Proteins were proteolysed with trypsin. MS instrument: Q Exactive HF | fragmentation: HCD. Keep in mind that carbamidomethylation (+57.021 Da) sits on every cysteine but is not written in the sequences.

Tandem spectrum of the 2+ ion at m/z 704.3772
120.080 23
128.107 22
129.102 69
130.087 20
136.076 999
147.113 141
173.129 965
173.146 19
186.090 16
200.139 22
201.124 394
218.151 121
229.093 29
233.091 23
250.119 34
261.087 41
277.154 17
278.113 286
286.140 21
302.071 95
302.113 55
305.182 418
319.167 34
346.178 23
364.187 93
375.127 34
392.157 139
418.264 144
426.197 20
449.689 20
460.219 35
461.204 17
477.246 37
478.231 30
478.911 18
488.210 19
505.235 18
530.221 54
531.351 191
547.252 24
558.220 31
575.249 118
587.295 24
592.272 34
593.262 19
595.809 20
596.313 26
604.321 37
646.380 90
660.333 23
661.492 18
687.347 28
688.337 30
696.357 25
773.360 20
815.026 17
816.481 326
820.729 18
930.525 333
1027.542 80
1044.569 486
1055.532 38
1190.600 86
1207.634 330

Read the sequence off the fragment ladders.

Precursor (2+) at m/z 704.3772: neutral mass 1406.740 Da.

y-ion series, C-terminus onward, starting at 19.018 (water plus a proton):
y1 147.113: +128.095 = K
y2 218.151: +71.038 = A
y3 305.182: +87.031 = S
y4 418.264: +113.082 = L/I
y5 531.351: +113.087 = L/I
y6 646.380: +115.029 = D
y8 816.481: +170.101 = maybe A + V, or G + L/I; order not shown
y9 930.525: +114.044 = N
y10 1044.569: +114.044 = N
y11 1207.634: +163.065 = Y
Delta mass, final y ion to intact peptide (MH+): 200.11 = maybe L/I + S, or T + V; order not shown

b series from the N-terminal end, starting value H+ (1.007):
b2 201.124: +200.117 = maybe L/I + S, or T + V; order not shown
b3 364.187: +163.063 = Y
b4 478.231: +114.044 = N
b5 592.272: +114.041 = N
b ion 1190.600: +598.328 = a stretch of undetermined residues
Interval from the last b ion to the full peptide (MH+ less H2O): 199.14 = maybe A + K; order not shown

These singly charged ions give only part of the sequence: (200.117 Da)YNN(170.101 Da)DLLSAK. L is written for L/I.

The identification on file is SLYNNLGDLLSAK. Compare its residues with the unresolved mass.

Gap 200.117 -> SL (200.116)
Gap 170.101 -> LG (170.106)
Whole peptide: calculated 1406.741 Da, measured 1406.740.

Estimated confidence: firm
Assignments:
129.102	y1-H2O+
130.087	y1-NH3+
136.076	immonium Y
147.113	y1+
173.129	a2+
200.139	y2-H2O+
201.124	b2+
218.151	y2+
229.093	internal NN
250.119	internal YN-CO
277.154	internal LY
278.113	internal YN
286.140	internal LGD
305.182	y3+
346.178	b3-H2O+
364.187	b3+
392.157	internal YNN
418.264	y4+
460.219	b4-H2O+
461.204	b4-NH3+
478.231	b4+
531.351	y5+
575.249	b5-NH3+
592.272	b5+
595.809	y11-NH3++
596.313	y11-NH3++ M+1
604.321	y11++
646.380	y6+
687.347	b6-H2O+
688.337	b6-NH3+
816.481	y8+
930.525	y9+
1027.542	y10-NH3+
1044.569	y10+
1190.600	b11+
1207.634	y11+